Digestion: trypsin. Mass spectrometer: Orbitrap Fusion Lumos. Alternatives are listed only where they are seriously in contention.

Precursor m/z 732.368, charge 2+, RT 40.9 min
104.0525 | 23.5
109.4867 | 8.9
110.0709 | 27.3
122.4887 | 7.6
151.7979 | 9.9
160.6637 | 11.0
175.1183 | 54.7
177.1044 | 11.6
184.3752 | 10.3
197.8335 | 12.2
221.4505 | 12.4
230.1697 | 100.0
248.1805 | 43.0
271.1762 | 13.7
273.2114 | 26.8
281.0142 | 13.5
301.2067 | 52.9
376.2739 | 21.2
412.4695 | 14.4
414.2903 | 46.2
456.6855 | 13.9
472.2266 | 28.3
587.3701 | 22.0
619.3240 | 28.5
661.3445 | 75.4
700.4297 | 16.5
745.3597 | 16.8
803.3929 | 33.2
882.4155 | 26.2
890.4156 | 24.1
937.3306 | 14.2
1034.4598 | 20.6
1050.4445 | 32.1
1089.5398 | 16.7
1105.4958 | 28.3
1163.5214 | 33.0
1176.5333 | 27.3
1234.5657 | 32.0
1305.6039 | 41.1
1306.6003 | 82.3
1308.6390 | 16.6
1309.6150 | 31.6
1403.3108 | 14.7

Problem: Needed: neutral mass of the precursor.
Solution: With 1.00728 as the proton mass, (m/z − 1.00728) × 2 = 1462.721 Da.

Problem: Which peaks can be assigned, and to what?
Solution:
- y1, 175.1183
- y6, 661.3445
- y9, 890.4156
- y10, 1050.4445
- y11, 1163.5214
- b1, 301.2067
- b2, 414.2903
- b6, 803.3929
- b8, 1034.4598
- b9, 1105.4958
- b10, 1176.5333
- y2-NH3, 271.1762
- a1, 273.2114
- whole tag, 230.1697

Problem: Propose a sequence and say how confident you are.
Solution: (tmt)-ALC(cam)GGDC(cam)AAALR [99%]

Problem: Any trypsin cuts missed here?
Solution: Missed cleavages: none.

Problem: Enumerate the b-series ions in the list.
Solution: b1, b2, b6, b8, b9 and b10.

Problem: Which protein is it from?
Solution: Family with sequence similarity 98 member C (IFRD2, A0ABI8AH23), residues 219 to 230.